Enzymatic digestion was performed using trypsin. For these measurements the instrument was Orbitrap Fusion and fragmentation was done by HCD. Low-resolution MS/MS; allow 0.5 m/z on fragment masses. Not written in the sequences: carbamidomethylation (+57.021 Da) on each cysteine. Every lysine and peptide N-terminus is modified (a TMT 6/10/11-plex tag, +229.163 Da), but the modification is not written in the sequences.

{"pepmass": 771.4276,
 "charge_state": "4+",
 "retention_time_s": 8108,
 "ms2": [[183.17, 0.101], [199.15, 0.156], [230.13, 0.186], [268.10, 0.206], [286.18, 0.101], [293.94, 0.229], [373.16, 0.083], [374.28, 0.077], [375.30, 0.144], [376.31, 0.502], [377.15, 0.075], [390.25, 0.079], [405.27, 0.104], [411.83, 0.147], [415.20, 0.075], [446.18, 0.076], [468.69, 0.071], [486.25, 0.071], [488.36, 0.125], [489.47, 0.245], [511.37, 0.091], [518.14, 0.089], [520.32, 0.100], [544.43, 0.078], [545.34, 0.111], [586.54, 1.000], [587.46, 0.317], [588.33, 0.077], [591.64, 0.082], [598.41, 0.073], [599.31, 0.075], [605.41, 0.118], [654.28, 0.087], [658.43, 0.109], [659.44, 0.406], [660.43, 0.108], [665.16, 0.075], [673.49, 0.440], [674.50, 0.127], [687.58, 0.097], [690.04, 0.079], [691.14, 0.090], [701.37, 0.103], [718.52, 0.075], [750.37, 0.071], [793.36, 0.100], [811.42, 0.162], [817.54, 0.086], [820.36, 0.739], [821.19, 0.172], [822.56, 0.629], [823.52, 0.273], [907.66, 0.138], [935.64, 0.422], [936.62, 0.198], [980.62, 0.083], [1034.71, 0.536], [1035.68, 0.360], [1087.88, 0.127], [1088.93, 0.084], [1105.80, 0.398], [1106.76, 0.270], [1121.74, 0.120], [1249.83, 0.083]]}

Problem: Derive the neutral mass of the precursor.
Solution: 3081.681 Da, the result of (m/z minus 1.00728) times 4.

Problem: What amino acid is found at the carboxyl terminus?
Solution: That is lysine (K).

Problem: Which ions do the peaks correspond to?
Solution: y1 at 376.31, y2 at 489.47, y3 at 586.54, y3²⁺ at 293.94, y4 at 673.49, y6 at 907.66, y8 at 1105.80, b3 at 545.34, b4 at 659.44, b5 at 822.56, b6 at 935.64, b7 at 1034.71, b8 at 1121.74, b9 at 1249.83, b12²⁺ at 820.36, b15-H2O²⁺ at 980.62, y1+i at 377.15, y3+i at 587.46, b4+i at 660.43, y4+i at 674.50, b5+i at 823.52, b6+i at 936.62, b7+i at 1035.68, y8+i at 1106.76

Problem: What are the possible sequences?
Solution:
  ESVNYLVSQQNM[Oxidation]LLIPTSFSPLK | high, 99%

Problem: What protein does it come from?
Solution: Protein NipSnap homolog 3A (NIPSNAP3A, Q9UFN0), residues 225 to 247.